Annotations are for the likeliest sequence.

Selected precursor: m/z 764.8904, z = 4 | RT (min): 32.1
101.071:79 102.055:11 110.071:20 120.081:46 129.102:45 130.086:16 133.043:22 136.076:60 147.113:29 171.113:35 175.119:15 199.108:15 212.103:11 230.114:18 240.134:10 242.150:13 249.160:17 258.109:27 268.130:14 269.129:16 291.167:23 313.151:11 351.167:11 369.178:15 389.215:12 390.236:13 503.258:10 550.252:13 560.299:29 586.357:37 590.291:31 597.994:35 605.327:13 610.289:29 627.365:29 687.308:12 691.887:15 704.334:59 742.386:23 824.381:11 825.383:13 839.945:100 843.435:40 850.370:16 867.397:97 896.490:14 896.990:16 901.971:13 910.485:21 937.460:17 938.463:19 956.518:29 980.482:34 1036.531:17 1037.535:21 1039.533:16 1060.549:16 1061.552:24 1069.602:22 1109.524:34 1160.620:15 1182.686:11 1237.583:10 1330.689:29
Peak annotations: 101.07 immonium Q; 102.06 immonium E; 110.07 immonium H; 129.10 y1-H2O; 130.09 y1-NH3; 136.08 immonium Y; 147.11 y1; 389.22 y3; 503.26 y4; 590.29 y5; 610.29 y10-H2O^2; 687.31 y6-NH3; 704.33 y6; 850.37 y7-NH3; 867.40 y7; 901.97 b15-NH3^2; 910.49 b15^2; 980.48 y8; 1109.52 y9; 1237.58 y10
Match: YEALLLTH(+15.99)ETSIRYLQEIYNSNNQK (0.30)
Neutral mass: 3055.532 Da

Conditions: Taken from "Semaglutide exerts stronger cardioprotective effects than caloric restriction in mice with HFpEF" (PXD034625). Species of origin: Mus musculus. The digestion used trypsin. Note that fragmentation was by HCD.